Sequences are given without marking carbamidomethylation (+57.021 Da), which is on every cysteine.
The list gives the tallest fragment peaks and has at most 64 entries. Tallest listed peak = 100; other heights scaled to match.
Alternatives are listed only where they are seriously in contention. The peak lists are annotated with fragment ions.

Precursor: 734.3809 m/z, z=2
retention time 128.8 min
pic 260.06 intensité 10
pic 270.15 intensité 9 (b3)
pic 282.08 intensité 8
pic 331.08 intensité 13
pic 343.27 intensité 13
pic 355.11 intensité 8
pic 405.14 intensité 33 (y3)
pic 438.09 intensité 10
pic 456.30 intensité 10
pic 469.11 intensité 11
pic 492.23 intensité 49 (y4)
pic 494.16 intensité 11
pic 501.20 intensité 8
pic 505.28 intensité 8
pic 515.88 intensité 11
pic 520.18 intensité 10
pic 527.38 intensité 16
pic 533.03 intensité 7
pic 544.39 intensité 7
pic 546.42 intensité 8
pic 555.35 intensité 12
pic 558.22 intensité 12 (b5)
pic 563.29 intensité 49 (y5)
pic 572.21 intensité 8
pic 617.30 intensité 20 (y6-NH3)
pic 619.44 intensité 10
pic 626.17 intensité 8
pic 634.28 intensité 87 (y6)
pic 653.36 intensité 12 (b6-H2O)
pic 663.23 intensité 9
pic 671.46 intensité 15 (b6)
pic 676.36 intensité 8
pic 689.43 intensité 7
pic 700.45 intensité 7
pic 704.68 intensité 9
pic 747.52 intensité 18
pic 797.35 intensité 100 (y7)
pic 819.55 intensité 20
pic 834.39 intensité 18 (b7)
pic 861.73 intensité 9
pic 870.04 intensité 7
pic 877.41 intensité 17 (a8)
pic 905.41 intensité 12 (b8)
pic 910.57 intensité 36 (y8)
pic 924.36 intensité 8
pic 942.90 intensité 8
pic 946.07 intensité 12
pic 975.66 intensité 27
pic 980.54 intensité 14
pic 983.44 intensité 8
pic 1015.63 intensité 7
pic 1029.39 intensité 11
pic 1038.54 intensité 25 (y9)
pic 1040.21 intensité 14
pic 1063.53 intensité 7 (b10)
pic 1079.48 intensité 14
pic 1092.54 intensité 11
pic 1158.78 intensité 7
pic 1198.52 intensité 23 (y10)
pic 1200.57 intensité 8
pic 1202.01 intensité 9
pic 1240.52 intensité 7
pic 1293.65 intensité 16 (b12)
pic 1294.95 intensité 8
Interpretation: VAVCQLYAASMVR, 0.99
Modifications: only the fixed ones | Chemical formula: C63H106N18O18S2 | Monoisotopic mass: 1466.7374 Da | Share of listed intensity explained: 53% | Bonds covered: 9 of 12 | Order not shown by the fragments: V1-V3, M11-V12

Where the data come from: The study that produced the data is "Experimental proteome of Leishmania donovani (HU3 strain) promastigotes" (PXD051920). Species sampled: Leishmania donovani. Conditions of this sample: strain: HU3; material: promastigote cells; time: mid-logarithmic growth phase; medium: RPMI with 10% fetal bovine serum and hemin. Peptides were produced with trypsin as the protease. For these measurements the instrument was LTQ Orbitrap Velos. Fragment m/z values are accurate only to about 0.5.